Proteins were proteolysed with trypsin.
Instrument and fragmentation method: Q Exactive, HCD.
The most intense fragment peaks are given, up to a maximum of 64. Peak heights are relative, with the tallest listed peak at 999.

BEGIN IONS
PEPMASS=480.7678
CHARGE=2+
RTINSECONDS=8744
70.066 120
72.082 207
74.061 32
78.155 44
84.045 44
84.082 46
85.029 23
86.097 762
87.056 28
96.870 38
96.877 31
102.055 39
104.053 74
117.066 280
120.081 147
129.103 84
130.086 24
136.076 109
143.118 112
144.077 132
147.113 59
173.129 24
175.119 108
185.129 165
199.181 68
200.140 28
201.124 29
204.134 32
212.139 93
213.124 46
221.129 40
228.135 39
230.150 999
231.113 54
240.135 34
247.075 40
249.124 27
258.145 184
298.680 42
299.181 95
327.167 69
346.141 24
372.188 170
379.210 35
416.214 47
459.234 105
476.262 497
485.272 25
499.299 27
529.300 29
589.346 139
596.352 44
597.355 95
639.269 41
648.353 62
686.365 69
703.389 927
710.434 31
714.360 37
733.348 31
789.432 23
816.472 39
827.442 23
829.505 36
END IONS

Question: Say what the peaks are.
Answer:
175.119,y1
379.210,y3
476.262,y4
589.346,y5
703.389,y6
816.472,y7
258.145,b2
372.188,b3
485.272,b4
459.234,y4-NH3
686.365,y6-NH3
240.135,b2-H2O
117.066,a1
230.150,a2
200.140,int(IN-CO)
228.135,int(IN)
70.066,Imm-P
86.097,Imm-L/I
87.056,Imm-N
120.081,Imm-F

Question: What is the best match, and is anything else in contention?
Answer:
1) (+57.02)-SINLPGFR	85%